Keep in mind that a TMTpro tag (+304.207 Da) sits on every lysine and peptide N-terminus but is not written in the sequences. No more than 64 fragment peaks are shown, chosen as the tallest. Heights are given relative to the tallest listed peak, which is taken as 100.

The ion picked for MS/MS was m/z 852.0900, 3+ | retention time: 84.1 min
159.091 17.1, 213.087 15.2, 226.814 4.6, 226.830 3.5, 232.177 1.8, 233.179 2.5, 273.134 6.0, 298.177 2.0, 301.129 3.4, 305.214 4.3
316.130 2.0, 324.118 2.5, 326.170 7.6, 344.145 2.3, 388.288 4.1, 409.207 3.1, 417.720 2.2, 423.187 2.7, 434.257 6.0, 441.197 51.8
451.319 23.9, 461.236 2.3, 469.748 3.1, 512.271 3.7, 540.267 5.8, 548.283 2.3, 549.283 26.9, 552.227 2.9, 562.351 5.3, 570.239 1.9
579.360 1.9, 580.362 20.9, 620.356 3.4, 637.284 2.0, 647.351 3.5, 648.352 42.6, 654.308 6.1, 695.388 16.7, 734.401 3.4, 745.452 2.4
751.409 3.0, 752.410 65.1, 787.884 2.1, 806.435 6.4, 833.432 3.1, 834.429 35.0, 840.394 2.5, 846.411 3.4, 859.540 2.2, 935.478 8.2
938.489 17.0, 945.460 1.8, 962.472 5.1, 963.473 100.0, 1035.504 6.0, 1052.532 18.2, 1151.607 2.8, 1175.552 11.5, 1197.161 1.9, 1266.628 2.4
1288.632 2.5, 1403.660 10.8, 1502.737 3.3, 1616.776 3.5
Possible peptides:
  EDVWEPDLDVNWGDEK | very strong
Modified residues: only the fixed ones
Chemical formula: C102[13C]14H170N22[15N]4O38
Matched intensity: 90%
Bonds covered: 14 of 15
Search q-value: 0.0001
Observed mass: 2553.248 Da
Residues the ladder does not order: P6-D7
Ion assignments:
159.091 17.1 W immonium, 213.087 15.2 internal PD, 226.814 4.6 n/a, 226.830 3.5 n/a, 232.177 1.8 n/a, 233.179 2.5 n/a, 273.134 6.0 internal NW-CO, 298.177 2.0 n/a, 301.129 3.4 internal NW, 305.214 4.3 cleaved tag
316.130 2.0 internal WE, 324.118 2.5 n/a, 326.170 7.6 internal PDL, 344.145 2.3 internal DLD, 388.288 4.1 n/a, 409.207 3.1 n/a, 417.720 2.2 n/a, 423.187 2.7 n/a, 434.257 6.0 b1, 441.197 51.8 internal PDLD
451.319 23.9 y1, 461.236 2.3 y5-NH3 2+, 469.748 3.1 y5 2+, 512.271 3.7 n/a, 540.267 5.8 internal PDLDV, 548.283 2.3 n/a, 549.283 26.9 b2, 552.227 2.9 n/a, 562.351 5.3 y2-H2O, 570.239 1.9 n/a
579.360 1.9 n/a, 580.362 20.9 y2, 620.356 3.4 a3, 637.284 2.0 n/a, 647.351 3.5 n/a, 648.352 42.6 b3, 654.308 6.1 internal PDLDVN, 695.388 16.7 y3, 734.401 3.4 y4-H2O, 745.452 2.4 n/a
751.409 3.0 n/a, 752.410 65.1 y4, 787.884 2.1 y11-NH3 2+, 806.435 6.4 a4, 833.432 3.1 n/a, 834.429 35.0 b4, 840.394 2.5 n/a, 846.411 3.4 prec-NH3 3+, 859.540 2.2 n/a, 935.478 8.2 a5
938.489 17.0 y5, 945.460 1.8 b5-H2O, 962.472 5.1 n/a, 963.473 100.0 b5, 1035.504 6.0 y6-NH3, 1052.532 18.2 y6, 1151.607 2.8 y7, 1175.552 11.5 b7, 1197.161 1.9 n/a, 1266.628 2.4 y8
1288.632 2.5 b8, 1403.660 10.8 b9, 1502.737 3.3 b10, 1616.776 3.5 b11

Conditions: The digest was prepared with trypsin. The spectra were recorded on Orbitrap Fusion Lumos.